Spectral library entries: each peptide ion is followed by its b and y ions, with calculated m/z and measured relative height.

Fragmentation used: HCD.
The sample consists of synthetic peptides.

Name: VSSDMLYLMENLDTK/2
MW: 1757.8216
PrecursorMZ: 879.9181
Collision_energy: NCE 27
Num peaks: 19
147.113 9 y1
187.108 10 b2
248.160 11 y2
363.187 14 y3
389.167 12 b4
476.271 3 y4
520.207 3 b5
590.314 16 y5
633.291 13 b6
719.357 23 y6
796.355 9 b7
850.398 55 y7
909.439 3 b8
963.482 66 y8
1126.545 100 y9
1239.629 42 y10
1370.669 12 y11
1485.696 3 y12
1572.728 10 y13

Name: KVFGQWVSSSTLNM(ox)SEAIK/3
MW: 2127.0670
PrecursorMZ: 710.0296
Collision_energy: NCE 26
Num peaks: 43
147.113 31 y1
228.171 4 b2
260.197 7 y2
331.234 9 y3
373.703 7 b6^2+
375.239 5 b3
404.697 9 y7^2+
432.261 2 b4
460.277 3 y4
461.239 13 y8^2+
466.753 11 b8^2+
510.269 5 b9^2+
511.763 9 y9^2+
547.309 16 y5
555.279 8 y10^2+
560.319 17 b5
598.795 3 y11^2+
604.309 3 b11^2+
642.311 3 y12^2+
660.851 3 b12^2+
691.845 2 y13^2+
694.344 18 y6
717.872 1 b13^2+
746.398 45 b6
784.885 2 y14^2+
791.390 7 b14^2+
808.387 100 y7
834.906 3 b15^2+
845.467 30 b7
899.427 2 b16^2+
921.471 37 y8
932.499 16 b8
934.946 6 b17^2+
950.959 5 y17^2+
991.488 3 b18^2+
1019.531 13 b9
1022.519 23 y9
1106.563 10 b10
1109.551 23 y10
1196.583 9 y11
1207.611 16 b11
1283.615 26 y12
1320.695 5 b12

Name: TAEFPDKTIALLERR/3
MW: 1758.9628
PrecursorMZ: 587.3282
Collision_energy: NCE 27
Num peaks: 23
166.114 10 y2^2+
173.092 39 b2
175.119 5 y1
287.177 1 y4^2+
302.135 29 b3
331.220 4 y2
343.719 1 y5^2+
379.238 1 y6^2+
449.203 5 b4
460.263 1 y3
486.303 2 y8^2+
550.351 11 y9^2+
573.347 1 y4
594.319 1 b11^2+
607.864 5 y10^2+
656.391 100 y11^2+
729.925 46 y12^2+
793.433 1 b14^2+
794.446 70 y13^2+
829.965 7 y14^2+
890.425 1 b8
1003.509 1 b9
1429.757 1 b13

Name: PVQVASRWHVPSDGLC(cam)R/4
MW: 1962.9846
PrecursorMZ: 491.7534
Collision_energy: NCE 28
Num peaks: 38
175.119 2 y1
197.128 8 b2
224.620 1 y3^2+
253.131 1 y4^2+
310.645 1 y5^2+
325.187 6 b3
335.150 6 y2
354.526 9 b9^3+
369.716 1 b7^2+
387.549 7 b10^3+
402.687 100 y7^2+
419.900 1 b11^3+
424.255 2 b4
448.234 3 y3
448.911 3 b12^3+
452.221 3 y8^2+
462.756 2 b8^2+
487.253 18 b13^3+
505.255 15 y4
506.260 4 b14^3+
531.286 68 b9^2+
547.276 2 y14^3+
580.820 20 b10^2+
589.962 6 y15^3+
597.298 1 b16^3+
620.282 12 y5
622.985 6 y16^3+
707.314 19 y6
730.376 1 b13^2+
735.357 1 y12^2+
758.886 2 b14^2+
770.875 2 y13^2+
804.367 28 y7
820.410 2 y14^2+
884.439 1 y15^2+
903.435 1 y8
924.505 4 b8
1061.564 2 b9

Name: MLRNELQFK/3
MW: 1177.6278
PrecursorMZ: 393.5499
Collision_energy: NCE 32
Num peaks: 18
147.113 78 y1
201.120 3 b3^2+
211.624 2 y3^2+
245.132 5 b2
294.181 87 y2
322.663 7 b5^2+
332.687 2 y5^2+
401.233 6 b3
422.240 17 y3
467.759 36 y7^2+
515.276 26 b4
524.301 100 y8^2+
535.324 14 y4
644.318 48 b5
664.366 3 y5
757.403 8 b6
778.409 7 y6
885.461 5 b7

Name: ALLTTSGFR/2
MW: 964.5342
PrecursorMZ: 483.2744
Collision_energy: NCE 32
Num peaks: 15
175.119 6 y1
185.128 67 b2
233.624 1 y4^2+
284.148 1 y5^2+
298.213 8 b3
322.187 1 y2
334.672 1 y6^2+
379.209 8 y3
391.214 1 y7^2+
399.260 3 b4
466.241 21 y4
567.289 53 y5
668.336 100 y6
781.420 80 y7
894.504 1 y8

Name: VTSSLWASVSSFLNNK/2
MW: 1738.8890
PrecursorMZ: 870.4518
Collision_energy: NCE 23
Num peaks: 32
147.113 3 y1
201.123 5 b2
261.156 8 y2
288.155 2 b3
375.199 24 y3
488.271 36 b5
488.283 36 y4
626.820 5 y11^2+
635.351 11 y5
674.351 23 b6
683.362 2 y12^2+
722.383 24 y6
726.878 2 y13^2+
745.388 21 b7
770.394 7 y14^2+
809.415 60 y7
820.918 4 y15^2+
832.420 7 b8
908.484 23 y8
931.488 8 b9
995.516 76 y9
1018.520 5 b10
1066.553 85 y10
1105.552 2 b11
1252.621 100 b12
1252.632 100 y11
1365.705 14 b13
1365.716 14 y12
1452.748 6 y13
1479.748 2 b14
1539.780 8 y14
1593.791 2 b15

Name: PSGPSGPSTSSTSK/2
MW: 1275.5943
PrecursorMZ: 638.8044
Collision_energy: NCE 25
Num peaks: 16
147.113 7 y1
185.092 27 b2
234.145 10 y2
242.114 17 b3
426.198 10 b5
426.209 10 y9^2+
483.220 10 b6
518.251 26 y11^2+
546.762 100 y12^2+
590.278 25 y13^2+
794.389 36 y8
851.411 34 y9
938.443 12 y10
1035.495 21 y11
1092.517 32 y12
1179.549 21 y13